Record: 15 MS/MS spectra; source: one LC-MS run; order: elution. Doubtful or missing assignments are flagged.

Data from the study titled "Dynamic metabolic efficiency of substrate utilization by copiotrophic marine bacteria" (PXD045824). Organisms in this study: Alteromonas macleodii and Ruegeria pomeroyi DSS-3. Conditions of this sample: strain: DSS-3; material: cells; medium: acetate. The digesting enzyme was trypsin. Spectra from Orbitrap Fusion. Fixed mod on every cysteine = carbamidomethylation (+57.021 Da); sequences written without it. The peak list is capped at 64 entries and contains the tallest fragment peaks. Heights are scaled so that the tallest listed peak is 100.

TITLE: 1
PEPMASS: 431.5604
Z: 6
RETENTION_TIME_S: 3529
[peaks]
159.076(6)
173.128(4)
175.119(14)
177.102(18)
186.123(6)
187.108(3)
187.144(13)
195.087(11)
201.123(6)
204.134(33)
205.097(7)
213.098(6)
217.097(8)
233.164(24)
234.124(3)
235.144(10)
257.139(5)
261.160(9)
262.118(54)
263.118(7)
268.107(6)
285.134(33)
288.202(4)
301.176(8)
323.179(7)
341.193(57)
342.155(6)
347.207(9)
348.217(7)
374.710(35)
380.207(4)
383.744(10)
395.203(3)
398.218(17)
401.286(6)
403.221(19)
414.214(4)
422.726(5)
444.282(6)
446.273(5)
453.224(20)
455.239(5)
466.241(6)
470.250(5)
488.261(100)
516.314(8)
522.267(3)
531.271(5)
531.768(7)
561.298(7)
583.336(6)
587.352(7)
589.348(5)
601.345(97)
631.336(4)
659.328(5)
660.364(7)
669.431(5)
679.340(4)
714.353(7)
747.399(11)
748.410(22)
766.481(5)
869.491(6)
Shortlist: none found
Several fragments fit a peptide of similar m/z: GGFLFHGK, 2+, precursor 431.73. Ions: y(2) 204.134, b(3) 262.118, y(3) 341.193, y(4) 488.261, b(5) 522.267, y(5) 601.345, b(6) 659.328, y(6) 748.410

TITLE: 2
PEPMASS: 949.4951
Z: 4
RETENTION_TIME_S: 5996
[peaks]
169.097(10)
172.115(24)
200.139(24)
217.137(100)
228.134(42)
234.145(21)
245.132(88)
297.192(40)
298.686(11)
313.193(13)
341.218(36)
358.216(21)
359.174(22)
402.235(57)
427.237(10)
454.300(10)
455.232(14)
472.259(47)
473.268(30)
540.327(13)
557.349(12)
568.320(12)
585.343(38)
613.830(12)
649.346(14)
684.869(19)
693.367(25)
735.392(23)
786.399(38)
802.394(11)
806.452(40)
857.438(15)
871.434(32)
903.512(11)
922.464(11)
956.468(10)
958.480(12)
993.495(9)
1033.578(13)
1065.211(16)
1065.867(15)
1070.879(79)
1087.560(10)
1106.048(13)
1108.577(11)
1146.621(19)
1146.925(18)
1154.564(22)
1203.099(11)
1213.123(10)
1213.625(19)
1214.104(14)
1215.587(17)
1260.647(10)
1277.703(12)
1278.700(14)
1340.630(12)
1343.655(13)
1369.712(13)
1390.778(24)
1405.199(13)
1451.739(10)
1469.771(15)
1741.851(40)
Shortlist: none found

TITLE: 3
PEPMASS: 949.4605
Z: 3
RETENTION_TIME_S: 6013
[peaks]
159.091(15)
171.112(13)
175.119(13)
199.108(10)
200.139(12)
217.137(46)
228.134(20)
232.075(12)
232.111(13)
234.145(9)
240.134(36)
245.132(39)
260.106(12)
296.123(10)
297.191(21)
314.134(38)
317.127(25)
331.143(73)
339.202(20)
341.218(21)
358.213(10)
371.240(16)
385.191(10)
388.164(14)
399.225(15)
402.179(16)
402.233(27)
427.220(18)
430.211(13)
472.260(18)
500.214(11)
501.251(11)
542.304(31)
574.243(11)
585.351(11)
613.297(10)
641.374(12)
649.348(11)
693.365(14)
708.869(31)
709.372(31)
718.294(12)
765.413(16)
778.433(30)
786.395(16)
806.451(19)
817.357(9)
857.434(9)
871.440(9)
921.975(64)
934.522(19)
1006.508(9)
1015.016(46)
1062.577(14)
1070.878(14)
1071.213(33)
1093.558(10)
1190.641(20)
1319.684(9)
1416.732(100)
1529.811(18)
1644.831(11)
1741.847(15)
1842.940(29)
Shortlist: no confident match
Several fragments fit a peptide of similar m/z: VACVACGVWPTDLPEGAQGVHVGNPVR, 3+, precursor 949.13. Ions: b(2) 171.112, y(1) 175.119, b(3) 331.143, y(3) 371.240, b(4) 430.211, b(5) 501.251, y(5) 542.304, y(6) 641.374, y(7) 778.433, y(9) 934.522, y(10) 1062.577, y(12) 1190.641, y(13) 1319.684, y(14) 1416.732, y(15) 1529.811, y(18) 1842.940

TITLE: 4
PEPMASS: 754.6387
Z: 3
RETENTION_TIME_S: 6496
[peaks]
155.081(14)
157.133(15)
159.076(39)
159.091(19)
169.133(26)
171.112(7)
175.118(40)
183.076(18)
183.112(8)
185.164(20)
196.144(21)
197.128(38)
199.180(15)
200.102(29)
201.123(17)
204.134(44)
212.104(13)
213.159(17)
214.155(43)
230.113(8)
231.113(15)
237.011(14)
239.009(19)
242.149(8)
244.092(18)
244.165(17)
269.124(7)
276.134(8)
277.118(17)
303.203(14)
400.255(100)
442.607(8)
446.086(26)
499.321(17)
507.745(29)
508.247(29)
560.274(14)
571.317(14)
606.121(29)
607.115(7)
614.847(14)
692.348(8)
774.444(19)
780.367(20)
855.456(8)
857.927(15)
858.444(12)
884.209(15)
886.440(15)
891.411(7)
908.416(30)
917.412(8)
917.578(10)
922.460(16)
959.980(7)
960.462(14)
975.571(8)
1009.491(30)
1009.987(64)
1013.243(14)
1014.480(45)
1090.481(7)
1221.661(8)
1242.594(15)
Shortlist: no confident match

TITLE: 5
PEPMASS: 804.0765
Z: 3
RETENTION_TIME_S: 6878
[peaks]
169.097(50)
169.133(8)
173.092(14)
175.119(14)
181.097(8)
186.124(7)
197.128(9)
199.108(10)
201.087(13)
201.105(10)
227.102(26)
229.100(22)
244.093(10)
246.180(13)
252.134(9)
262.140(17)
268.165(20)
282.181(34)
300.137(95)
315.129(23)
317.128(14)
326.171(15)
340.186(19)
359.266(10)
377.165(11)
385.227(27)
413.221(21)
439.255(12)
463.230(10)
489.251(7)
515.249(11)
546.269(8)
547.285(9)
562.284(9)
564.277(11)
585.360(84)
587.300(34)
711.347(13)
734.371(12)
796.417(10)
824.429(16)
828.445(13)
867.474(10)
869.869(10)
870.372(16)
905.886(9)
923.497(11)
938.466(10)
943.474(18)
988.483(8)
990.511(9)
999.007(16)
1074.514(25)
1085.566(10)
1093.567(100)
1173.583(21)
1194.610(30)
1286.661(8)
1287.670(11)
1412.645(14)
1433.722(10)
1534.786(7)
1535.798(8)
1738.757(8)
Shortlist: unassigned
Several fragments fit a peptide of similar m/z: MPAIPVEHTFIVMDQDPELVK, 3+, precursor 803.74. Ions: b(2) 229.100, y(2) 246.180, b(3) 300.137, y(3) 359.266, b(4) 413.221, y(5) 585.360, y(7) 828.445, y(8) 943.474, y(9) 1074.514, y(10) 1173.583, y(11) 1286.661, y(13) 1534.786

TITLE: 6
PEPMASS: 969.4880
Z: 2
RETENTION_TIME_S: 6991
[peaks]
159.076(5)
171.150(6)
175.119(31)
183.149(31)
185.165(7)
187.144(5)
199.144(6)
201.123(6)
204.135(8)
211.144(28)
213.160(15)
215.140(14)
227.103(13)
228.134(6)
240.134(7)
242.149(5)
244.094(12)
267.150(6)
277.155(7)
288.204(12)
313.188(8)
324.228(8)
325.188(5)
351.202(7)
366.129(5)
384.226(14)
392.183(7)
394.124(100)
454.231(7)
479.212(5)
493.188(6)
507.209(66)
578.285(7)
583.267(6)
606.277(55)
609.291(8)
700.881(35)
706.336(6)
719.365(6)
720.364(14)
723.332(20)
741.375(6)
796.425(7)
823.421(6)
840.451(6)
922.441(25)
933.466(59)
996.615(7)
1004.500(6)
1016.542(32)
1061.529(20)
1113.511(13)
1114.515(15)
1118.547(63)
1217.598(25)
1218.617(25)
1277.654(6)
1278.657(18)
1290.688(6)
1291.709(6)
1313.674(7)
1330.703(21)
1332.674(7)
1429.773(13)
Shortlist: unidentified
Several fragments fit a peptide of similar m/z: DDYIVLVGGAPLNEEFGK, 2+, precursor 968.49. Ions: y(2) 204.135, y(3) 351.202, b(3) 394.124, b(4) 507.209, b(5) 606.277, y(5) 609.291, b(6) 719.365, y(6) 723.332, y(8) 933.466, y(9) 1004.500, y(10) 1061.529, y(11) 1118.547, y(13) 1330.703, y(14) 1429.773

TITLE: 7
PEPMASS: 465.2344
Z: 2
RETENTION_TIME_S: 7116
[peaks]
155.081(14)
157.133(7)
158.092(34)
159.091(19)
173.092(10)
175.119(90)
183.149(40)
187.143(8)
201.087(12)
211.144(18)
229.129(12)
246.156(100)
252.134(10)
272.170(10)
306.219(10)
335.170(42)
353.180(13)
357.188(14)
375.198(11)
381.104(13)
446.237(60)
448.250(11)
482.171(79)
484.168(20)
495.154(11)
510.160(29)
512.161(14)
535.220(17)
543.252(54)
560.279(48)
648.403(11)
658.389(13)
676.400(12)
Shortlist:
#1 EVASPAEAR (0.40)
Peak assignments:
m/z 246.156: y(2)
m/z 175.119: y(1)
m/z 446.237: y(4)
m/z 158.092: y(1)-NH3
m/z 357.188: y(3)-H2O
m/z 229.129: y(2)-NH3
m/z 375.198: y(3)

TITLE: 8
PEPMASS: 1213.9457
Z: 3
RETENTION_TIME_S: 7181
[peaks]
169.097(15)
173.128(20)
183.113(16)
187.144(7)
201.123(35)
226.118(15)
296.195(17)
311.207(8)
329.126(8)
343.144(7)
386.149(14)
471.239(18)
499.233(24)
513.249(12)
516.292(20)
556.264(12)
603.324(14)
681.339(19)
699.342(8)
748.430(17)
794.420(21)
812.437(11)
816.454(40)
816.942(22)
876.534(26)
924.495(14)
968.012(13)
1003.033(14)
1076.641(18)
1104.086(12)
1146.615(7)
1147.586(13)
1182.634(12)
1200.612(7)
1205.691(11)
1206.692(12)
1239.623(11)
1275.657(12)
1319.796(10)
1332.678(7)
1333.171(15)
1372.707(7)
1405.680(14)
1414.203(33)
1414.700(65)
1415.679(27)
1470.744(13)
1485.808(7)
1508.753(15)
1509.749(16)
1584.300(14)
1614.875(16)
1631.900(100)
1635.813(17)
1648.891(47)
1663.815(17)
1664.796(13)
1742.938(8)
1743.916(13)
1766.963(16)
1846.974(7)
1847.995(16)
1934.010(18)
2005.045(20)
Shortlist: unidentified

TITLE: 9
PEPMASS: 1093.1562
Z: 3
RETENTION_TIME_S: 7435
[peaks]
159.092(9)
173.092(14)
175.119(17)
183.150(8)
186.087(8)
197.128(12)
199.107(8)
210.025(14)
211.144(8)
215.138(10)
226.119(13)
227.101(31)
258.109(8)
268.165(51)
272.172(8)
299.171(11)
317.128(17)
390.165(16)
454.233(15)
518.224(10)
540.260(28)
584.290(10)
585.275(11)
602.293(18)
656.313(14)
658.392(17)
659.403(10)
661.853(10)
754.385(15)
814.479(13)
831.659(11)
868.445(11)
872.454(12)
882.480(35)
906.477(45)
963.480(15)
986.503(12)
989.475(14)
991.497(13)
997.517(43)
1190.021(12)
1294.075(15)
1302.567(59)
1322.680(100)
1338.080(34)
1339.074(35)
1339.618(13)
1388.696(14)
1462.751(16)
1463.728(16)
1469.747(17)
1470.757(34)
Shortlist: no reliable match

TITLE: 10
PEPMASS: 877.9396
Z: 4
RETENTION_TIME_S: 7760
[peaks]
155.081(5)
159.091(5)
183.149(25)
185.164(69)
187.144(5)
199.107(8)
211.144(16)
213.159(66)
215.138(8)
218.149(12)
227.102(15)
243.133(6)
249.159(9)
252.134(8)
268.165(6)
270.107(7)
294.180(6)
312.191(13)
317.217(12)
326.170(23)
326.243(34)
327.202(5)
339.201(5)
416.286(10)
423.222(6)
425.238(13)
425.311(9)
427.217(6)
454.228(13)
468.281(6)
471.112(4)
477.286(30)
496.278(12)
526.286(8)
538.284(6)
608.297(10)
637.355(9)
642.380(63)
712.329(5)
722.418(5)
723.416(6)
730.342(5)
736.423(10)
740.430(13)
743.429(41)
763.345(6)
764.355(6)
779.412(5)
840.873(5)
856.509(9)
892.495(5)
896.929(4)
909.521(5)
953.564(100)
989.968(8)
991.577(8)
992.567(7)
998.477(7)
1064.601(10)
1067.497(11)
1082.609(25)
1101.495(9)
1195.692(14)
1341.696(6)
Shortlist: no peptide assigned

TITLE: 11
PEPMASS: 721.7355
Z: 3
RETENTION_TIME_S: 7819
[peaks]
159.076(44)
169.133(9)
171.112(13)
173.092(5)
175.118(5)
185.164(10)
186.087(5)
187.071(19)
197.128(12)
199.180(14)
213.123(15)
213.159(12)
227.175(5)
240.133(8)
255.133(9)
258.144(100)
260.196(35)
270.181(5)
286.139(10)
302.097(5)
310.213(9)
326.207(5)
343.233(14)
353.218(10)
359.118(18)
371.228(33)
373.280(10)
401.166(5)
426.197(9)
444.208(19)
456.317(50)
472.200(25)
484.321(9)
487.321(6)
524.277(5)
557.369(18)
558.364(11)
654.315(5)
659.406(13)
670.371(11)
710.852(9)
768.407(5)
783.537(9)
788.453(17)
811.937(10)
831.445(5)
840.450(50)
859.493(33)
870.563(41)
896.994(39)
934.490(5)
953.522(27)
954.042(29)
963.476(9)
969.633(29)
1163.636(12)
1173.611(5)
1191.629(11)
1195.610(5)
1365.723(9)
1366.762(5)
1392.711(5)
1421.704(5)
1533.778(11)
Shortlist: unidentified
Several fragments fit a peptide of similar m/z: DADGLVSLLTPVIK, 2+, precursor 720.92. Ions: b(2) 187.071, y(2) 260.196, b(3) 302.097, b(4) 359.118, y(4) 456.317, y(5) 557.369, y(7) 783.537, y(8) 870.563, y(9) 969.633

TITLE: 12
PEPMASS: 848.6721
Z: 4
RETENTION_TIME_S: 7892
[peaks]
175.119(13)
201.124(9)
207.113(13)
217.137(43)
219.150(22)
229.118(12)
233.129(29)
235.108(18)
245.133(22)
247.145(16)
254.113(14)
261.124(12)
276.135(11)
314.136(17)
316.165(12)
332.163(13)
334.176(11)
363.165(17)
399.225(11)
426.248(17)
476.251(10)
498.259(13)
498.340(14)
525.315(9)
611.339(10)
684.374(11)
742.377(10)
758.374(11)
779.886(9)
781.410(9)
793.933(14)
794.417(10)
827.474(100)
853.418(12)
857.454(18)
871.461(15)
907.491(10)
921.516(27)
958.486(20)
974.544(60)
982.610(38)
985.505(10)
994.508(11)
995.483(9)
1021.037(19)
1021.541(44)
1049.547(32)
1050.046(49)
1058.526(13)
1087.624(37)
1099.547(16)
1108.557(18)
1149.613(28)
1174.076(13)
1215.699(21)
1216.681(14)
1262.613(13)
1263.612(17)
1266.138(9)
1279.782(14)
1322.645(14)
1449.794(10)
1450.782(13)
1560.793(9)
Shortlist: unassigned

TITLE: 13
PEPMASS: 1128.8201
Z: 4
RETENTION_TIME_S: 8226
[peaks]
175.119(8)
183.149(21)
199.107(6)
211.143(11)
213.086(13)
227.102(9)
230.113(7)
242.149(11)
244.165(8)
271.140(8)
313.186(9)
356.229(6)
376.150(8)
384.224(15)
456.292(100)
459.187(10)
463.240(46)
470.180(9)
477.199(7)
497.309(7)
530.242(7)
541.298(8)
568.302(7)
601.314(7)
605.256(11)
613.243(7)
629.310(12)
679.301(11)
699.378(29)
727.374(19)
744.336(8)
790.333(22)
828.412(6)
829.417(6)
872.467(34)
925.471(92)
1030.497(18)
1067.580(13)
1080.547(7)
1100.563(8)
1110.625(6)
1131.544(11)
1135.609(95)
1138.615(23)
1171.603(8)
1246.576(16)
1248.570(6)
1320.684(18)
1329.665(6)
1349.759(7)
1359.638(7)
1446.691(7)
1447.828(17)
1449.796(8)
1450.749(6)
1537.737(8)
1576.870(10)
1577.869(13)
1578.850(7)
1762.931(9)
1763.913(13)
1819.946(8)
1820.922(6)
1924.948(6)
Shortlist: no confident match

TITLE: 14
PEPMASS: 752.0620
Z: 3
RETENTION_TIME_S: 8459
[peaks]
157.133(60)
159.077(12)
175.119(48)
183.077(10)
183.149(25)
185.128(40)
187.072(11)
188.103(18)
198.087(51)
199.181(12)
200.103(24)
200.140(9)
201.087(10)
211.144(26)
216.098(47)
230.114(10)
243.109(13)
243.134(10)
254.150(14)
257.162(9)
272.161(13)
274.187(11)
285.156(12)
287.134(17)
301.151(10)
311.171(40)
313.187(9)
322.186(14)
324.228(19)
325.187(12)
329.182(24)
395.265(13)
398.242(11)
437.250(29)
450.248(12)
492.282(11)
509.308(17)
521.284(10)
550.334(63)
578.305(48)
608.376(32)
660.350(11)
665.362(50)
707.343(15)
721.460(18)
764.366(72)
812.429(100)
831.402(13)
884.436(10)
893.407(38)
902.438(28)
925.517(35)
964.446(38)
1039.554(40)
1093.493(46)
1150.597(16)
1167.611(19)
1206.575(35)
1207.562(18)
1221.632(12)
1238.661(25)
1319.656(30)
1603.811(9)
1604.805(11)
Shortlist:
#1 ALSAQMTQALAQNLFDIYVR at M+1 (0.90)
Elemental formula: C100H161N27O30S
Monoisotopic mass: 2252.1623 Da
Share of listed intensity explained: 47%
Stretches of unproven order: A1-L2, A4-Q8
Peak assignments:
m/z 812.429: y(6)
m/z 550.334: y(4)
m/z 157.133: a(2)
m/z 665.362: y(5)
m/z 175.119: y(1)
m/z 1039.554: y(8)
m/z 185.128: b(2)
m/z 925.517: y(7)
m/z 437.250: y(3)
m/z 902.438: b(9)
m/z 1238.661: y(10)
m/z 200.103: AQ internal
m/z 1167.611: y(9)
m/z 287.134: SAQ internal
m/z 1150.597: y(9)-NH3
m/z 254.150: b(3)-H2O
m/z 272.161: b(3)
m/z 243.109: QN internal
m/z 831.402: b(8)
m/z 325.187: b(4)-H2O
m/z 1221.632: y(10)-NH3
m/z 159.077: SA internal
m/z 274.187: y(2)
m/z 301.151: TQA internal
m/z 884.436: b(9)-H2O
m/z 230.114: TQ internal
m/z 257.162: y(2)-NH3
m/z 313.187: QAL internal
Looks chimeric with: NTIPILANVLIEAEGEGAQFR, 3+, precursor 752.40. Ions: b(2) 216.098, y(2) 322.186, b(3) 329.182, y(3) 450.248, y(4) 521.284, y(5) 578.305, y(6) 707.343, y(7) 764.366, y(8) 893.407, y(9) 964.446, y(10) 1093.493, y(11) 1206.575, y(12) 1319.656, y(15) 1603.811

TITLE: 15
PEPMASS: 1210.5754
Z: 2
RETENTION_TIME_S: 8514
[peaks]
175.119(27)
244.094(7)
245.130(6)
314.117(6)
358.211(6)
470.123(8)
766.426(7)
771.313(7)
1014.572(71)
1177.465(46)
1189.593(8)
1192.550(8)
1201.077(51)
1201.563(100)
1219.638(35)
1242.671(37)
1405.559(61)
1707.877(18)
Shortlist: not identified